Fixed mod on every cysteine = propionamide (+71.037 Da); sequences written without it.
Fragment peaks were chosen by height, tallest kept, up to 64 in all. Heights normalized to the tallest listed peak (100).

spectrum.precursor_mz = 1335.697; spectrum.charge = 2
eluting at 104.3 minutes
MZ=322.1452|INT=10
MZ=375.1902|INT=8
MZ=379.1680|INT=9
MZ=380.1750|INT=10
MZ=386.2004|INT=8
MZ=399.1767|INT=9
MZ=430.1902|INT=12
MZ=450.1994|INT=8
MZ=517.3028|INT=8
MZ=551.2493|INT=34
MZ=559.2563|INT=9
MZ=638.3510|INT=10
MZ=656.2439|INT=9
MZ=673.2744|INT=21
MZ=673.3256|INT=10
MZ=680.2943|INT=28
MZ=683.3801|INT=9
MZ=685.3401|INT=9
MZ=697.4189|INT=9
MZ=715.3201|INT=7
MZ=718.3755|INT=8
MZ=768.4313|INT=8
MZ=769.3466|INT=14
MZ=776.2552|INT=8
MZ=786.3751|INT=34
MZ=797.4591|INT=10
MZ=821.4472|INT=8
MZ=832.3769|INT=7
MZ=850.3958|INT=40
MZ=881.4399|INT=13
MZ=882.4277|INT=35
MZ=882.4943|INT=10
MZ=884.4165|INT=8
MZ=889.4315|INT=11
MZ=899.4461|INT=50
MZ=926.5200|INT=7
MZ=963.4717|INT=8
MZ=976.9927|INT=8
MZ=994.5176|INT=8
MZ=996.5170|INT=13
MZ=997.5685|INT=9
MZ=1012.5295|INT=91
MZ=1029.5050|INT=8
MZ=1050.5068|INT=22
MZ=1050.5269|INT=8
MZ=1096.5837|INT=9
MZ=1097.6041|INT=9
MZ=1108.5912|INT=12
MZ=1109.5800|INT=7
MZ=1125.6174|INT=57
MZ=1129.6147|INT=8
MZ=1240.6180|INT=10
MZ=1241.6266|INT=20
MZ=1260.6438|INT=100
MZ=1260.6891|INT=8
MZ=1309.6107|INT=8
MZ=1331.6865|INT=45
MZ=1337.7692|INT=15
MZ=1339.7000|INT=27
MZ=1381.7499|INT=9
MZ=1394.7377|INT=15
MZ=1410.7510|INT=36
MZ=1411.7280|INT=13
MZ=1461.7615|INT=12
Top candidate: SENVQDLLLLDVAPLSLGLETAGGVM[+15.9949] (confidence 0.99)
Modifications: oxidation on M26
Chemical formula: C116H196N28O41S
Protein: Heat shock 70 kDa protein 1A (HSPA1A, P0DMV8)
Location: 385-410
Precursor neutral mass: 2669.379 Da
Specificity: one end was not made by the enzyme
Assigned peaks: [(322.1452, "y3"), (379.1680, "y4"), (450.1994, "y5"), (551.2493, "y6"), (680.2943, "y7"), (850.3958, "y9"), (963.4717, "y10"), (1050.5068, "y11"), (1260.6438, "y13"), (1331.6865, "y14"), (430.1902, "b4"), (673.2744, "b6"), (786.3751, "b7"), (899.4461, "b8"), (1012.5295, "b9"), (1125.6174, "b10"), (1240.6180, "b11"), (1339.7000, "b12"), (1410.7510, "b13"), (386.2004, "y5-CH4SO"), (832.3769, "y9-H2O"), (656.2439, "b6-NH3"), (769.3466, "b7-NH3"), (881.4399, "b8-H2O"), (882.4277, "b8-NH3"), (994.5176, "b9-H2O"), (1108.5912, "b10-NH3")]

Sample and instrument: The sample under study is from Homo sapiens. The protease used was trypsin. Run on timsTOF Pro.